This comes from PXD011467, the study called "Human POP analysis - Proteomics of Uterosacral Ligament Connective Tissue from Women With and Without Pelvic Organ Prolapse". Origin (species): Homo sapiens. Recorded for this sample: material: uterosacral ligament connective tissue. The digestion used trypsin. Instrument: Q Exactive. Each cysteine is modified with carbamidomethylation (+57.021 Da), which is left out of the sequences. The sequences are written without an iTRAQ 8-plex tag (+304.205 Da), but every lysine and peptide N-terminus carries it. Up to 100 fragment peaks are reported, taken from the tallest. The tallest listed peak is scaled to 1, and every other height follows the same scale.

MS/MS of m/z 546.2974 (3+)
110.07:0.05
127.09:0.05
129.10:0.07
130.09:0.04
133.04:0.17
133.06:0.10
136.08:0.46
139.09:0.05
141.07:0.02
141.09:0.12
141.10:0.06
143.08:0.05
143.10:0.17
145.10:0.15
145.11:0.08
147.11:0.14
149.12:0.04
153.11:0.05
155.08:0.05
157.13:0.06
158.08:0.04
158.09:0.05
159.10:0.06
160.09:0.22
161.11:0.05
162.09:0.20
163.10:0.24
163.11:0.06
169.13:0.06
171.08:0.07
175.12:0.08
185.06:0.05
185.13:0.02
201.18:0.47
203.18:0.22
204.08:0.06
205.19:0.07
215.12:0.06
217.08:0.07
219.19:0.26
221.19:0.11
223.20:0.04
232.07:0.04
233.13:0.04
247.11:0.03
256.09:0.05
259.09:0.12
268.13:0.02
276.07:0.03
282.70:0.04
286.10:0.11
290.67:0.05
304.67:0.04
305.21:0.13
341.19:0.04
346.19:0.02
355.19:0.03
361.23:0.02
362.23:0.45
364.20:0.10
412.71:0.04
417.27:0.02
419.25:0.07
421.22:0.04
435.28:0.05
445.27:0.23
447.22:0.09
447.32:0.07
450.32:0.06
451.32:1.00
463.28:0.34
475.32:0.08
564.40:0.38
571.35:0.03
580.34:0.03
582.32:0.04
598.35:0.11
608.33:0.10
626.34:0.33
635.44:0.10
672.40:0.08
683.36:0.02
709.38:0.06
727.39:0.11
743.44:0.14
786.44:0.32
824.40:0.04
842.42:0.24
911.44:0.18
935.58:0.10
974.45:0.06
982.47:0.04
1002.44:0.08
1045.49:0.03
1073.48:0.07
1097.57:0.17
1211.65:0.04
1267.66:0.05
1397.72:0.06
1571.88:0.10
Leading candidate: GTYTDCAIK (99%)
Modifications: only the fixed ones; Elemental formula: C57[13C]14H117N17[15N]2O22S; Precursor mass error: -2.9 ppm; Intensity explained: 41%; Bonds covered: 8 of 8; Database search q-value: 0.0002; Residues the ladder does not order: none
Peak labels:
451.32 y1
564.40 y2
282.70 y2(2+)
635.44 y3
362.23 b1
463.28 b2
626.34 b3
727.39 b4
842.42 b5
1002.44 b6
1073.48 b7
445.27 b2-H2O
608.33 b3-H2O
709.38 b4-H2O
824.40 b5-H2O
598.35 a3
974.45 a6
1045.49 a7
133.04 imm(C(cam))
136.08 imm(Y)
305.21 intact tag